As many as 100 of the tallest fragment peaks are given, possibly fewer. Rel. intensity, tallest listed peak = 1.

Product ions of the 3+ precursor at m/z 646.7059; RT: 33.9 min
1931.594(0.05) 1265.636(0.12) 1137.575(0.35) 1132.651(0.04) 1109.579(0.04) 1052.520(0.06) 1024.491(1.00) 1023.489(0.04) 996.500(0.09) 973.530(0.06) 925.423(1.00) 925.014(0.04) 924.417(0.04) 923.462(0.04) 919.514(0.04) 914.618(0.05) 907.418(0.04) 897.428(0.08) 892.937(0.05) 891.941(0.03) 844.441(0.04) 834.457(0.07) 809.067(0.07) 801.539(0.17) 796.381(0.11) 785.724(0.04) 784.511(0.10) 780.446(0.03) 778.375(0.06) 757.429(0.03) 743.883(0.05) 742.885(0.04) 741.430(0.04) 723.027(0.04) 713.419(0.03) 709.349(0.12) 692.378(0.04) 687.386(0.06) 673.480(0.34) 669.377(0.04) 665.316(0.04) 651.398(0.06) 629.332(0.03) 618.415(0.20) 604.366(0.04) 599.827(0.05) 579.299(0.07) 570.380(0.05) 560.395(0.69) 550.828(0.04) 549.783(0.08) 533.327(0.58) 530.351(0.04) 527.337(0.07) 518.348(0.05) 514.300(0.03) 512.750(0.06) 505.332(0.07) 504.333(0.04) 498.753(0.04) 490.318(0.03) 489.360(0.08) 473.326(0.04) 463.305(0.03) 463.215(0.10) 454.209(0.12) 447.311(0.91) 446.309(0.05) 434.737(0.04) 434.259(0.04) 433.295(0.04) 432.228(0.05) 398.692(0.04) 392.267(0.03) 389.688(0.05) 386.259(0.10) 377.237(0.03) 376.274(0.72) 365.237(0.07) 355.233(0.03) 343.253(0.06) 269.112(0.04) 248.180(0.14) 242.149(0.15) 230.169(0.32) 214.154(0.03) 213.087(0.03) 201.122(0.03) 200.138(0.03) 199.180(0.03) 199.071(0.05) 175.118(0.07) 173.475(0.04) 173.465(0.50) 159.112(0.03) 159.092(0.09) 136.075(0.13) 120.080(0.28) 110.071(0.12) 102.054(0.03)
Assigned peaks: y1 376.274; y2 447.311; y3 560.395; y4 673.480; y5 801.539; y6 914.618; b1 377.237; b3 709.349; b4 796.381; b5 925.423; b6 1024.491; b7 1137.575; b8 1265.636; y5-NH3 784.511; b4-H2O 778.375; b5-H2O 907.418; a5 897.428; a6 996.500; a7 1109.579; internal-IQ-CO 214.154; internal-IQ 242.149; internal-IQL 355.233; imm(E) 102.054; imm(F) 120.080; imm(W) 159.092; tag ion 230.169
Candidates:
#1 [+229.1629]-FW[+31.9898]NSEVIQLIAK[+229.1629], fairly high
Mods: a TMT 6/10/11-plex tag on the N-terminus, dioxidation on W2 and a TMT 6/10/11-plex tag on K12
Theoretical neutral mass: 1937.1028 Da
Mass error: -3.6 ppm
Cleavages seen: 10 of 11
Source protein: Phosphoglucomutase (CTHT_0010310, G0S0K2)
Position in protein: 62-73
Species: Chaetomium thermophilum
Precursor neutral mass: 1937.096 Da

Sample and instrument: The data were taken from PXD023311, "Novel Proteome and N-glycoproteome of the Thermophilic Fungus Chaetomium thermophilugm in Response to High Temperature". Organism: Thermochaetoides thermophila. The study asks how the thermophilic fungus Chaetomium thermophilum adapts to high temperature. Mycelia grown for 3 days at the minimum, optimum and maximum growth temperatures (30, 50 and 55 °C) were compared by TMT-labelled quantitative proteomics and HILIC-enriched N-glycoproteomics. Conditions of this sample: strain: CGMCC 3.17990; material: mycelium; medium: CCM medium; time: 3 days growth; temperature: 30, 50 and 55 °C mixed in one TMT set; fraction: 7. The peptides result from digestion with trypsin. Instrument: Q Exactive Plus (fragmentation by HCD).